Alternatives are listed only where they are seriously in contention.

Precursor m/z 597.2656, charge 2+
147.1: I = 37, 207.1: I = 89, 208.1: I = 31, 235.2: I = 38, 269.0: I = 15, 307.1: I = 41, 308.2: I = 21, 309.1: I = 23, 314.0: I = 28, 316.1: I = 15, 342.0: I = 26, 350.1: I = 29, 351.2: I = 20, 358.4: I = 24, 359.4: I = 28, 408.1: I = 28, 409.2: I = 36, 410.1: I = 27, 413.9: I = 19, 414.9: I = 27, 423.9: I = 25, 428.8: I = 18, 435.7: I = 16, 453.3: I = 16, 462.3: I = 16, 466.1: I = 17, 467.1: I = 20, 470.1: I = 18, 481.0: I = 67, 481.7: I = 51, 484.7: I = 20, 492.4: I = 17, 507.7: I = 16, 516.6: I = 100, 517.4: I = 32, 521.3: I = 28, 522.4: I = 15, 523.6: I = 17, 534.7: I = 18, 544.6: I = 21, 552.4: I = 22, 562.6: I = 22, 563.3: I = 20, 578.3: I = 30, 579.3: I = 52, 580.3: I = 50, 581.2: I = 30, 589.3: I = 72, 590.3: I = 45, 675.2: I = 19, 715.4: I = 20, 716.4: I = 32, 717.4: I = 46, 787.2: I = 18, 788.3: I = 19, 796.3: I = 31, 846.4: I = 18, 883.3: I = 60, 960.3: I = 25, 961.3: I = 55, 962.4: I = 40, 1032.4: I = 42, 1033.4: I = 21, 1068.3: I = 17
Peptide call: YADEHGITC(cam)K, probability 99%
Modifications: carbamidomethylation on C9
Elemental formula: C50H76N14O18S
Monoisotopic mass: 1192.5183 Da
Precursor mass error: -1.4 ppm
Order not shown by the fragments: Y1-A2
Interpreted peaks:
m/z 207.1: a2
m/z 307.1: y2
m/z 235.2: b2
m/z 147.1: y1
m/z 578.3: y5
m/z 350.1: b3
m/z 521.3: y4
m/z 408.1: y3
m/z 358.4: y6++
m/z 715.4: y6

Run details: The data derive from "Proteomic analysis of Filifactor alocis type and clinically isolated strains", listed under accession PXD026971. The specimen is from Filifactor alocis. Plate-grown cells (FAA, anaerobic, 3 days) suspended in PBS, digested with PreOmics iST kit; nano-LC C18 (EASY-Spray) 110 min gradient, Orbitrap Fusion DDA, HCD ion trap MS/MS; pooled reference sample for Progenesis label-free quantification. Recorded for this sample: material: cells; medium: fastidious anaerobe agar; time: 3 days; extract: tryptic digest (PreOmics iST). The protease here was trypsin. Measured on Orbitrap Fusion (HCD). The fragment scans are low resolution (about ±0.5 m/z).